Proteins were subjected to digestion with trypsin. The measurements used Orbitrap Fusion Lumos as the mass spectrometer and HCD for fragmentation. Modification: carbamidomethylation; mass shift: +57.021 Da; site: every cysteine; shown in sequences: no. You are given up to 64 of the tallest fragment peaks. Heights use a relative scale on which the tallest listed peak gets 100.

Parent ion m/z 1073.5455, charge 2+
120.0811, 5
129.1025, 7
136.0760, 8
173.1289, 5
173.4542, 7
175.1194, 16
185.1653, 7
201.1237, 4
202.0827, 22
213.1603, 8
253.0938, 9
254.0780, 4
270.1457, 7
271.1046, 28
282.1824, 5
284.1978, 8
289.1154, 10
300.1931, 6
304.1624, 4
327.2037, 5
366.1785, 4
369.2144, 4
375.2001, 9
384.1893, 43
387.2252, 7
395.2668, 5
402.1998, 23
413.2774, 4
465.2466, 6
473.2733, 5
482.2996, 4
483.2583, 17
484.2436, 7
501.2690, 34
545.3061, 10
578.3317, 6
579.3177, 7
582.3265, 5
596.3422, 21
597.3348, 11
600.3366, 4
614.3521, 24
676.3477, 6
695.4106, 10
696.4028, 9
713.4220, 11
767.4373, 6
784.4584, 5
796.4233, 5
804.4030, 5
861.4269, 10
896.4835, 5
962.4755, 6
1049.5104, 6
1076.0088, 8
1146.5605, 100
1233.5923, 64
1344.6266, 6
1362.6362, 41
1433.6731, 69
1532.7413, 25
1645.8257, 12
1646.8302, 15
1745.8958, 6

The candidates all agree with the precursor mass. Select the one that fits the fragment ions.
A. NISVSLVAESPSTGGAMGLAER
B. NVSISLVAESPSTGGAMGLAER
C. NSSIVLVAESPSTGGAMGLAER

(C)

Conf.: 99%
What each peak is: 175.1194 y1; 304.1624 y2; 375.2001 y3; 545.3061 y5; 676.3477 y6; 804.4030 y8; 861.4269 y9; 962.4755 y10; 1049.5104 y11; 1146.5605 y12; 1233.5923 y13; 1362.6362 y14; 1433.6731 y15; 1532.7413 y16; 1645.8257 y17; 202.0827 b2; 289.1154 b3; 402.1998 b4; 501.2690 b5; 614.3521 b6; 713.4220 b7; 784.4584 b8; 1344.6266 y14-H2O; 271.1046 b3-H2O; 384.1893 b4-H2O; 483.2583 b5-H2O; 484.2436 b5-NH3; 596.3422 b6-H2O; 695.4106 b7-H2O; 767.4373 b8-NH3; 896.4835 b9-NH3; 473.2733 a5; 173.1289 internal SI-CO; 185.1653 internal IV-CO; 201.1237 internal SI; 213.1603 internal IV; 282.1824 internal SIV-H2O; 284.1978 internal LVA; 300.1931 internal SIV; 387.2252 internal SSIV; 413.2774 internal SIVL; 1646.8302 y17 M+1